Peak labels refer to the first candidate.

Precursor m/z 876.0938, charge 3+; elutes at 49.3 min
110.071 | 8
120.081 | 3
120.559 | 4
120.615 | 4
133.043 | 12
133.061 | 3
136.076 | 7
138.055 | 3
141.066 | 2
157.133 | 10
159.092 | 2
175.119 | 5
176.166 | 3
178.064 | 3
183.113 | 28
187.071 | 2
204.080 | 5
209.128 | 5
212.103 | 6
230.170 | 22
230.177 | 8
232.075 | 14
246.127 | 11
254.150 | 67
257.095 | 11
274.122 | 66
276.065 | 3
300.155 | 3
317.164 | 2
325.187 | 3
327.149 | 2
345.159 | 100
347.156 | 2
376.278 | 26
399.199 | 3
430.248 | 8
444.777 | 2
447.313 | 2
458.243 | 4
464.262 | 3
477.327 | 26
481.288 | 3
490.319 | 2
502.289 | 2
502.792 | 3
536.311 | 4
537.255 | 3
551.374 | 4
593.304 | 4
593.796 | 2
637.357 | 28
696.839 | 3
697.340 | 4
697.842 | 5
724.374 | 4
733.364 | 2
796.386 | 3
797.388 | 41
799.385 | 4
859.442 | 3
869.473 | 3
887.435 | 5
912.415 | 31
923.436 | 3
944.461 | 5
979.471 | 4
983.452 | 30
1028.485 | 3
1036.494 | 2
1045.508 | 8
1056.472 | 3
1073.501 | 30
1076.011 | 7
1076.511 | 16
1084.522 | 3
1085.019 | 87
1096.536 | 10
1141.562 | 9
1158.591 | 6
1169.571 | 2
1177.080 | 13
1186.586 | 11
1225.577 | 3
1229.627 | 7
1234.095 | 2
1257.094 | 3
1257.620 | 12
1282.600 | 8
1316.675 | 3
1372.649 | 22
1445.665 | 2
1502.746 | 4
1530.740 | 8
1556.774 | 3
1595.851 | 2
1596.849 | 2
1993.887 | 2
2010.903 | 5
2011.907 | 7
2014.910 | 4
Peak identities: 376.28 y1 | 477.33 y2 | 637.36 y3 | 797.39 y4 | 399.20 y4++ | 912.42 y5 | 983.45 y6 | 1096.54 y7 | 1225.58 y8 | 1282.60 y9 | 1445.67 y10 | 979.47 y14++ | 1036.49 y15++ | 1085.02 y16++ | 1141.56 y17++ | 1177.08 y18++ | 1257.09 y19++ | 274.12 b2 | 345.16 b3 | 458.24 b4 | 1530.74 b13 | 1076.01 y16-H2O++ | 1076.51 y16-NH3++ | 327.15 b3-H2O | 246.13 a2 | 317.16 a3 | 430.25 a4 | 1502.75 a13 | 187.07 int(GE) | 204.08 int(C(cam)A-CO) | 212.10 int(PN) | 232.08 int(C(cam)A) | 276.07 int(DC(cam)) | 300.16 int(GEL) | 325.19 int(IPN) | 481.29 int(PNLR) | 724.37 int(PNLREN) | 133.04 imm(C(cam)) | 136.08 imm(Y) | 230.17 cleaved tag
Likeliest peptide: LC(cam)AIPNLRENYGELADC(cam)C(cam)TK(tmt) (0.99)
Mods: carbamidomethylation on C2, carbamidomethylation on C17, carbamidomethylation on C18 and a TMT 6/10/11-plex tag on K20
Share of listed intensity explained: 63%
Cleavages seen: 16 of 19
Organism: Mus musculus
Measured neutral mass: 2625.260 Da

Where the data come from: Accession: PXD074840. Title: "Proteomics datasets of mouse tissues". Sample: Mus musculus. Recorded for this sample: strain: C57BL/6N; sex: male and female mixed in TMT set. Proteins were cut into peptides with trypsin. Run on Orbitrap Exploris 240, fragmented with HCD.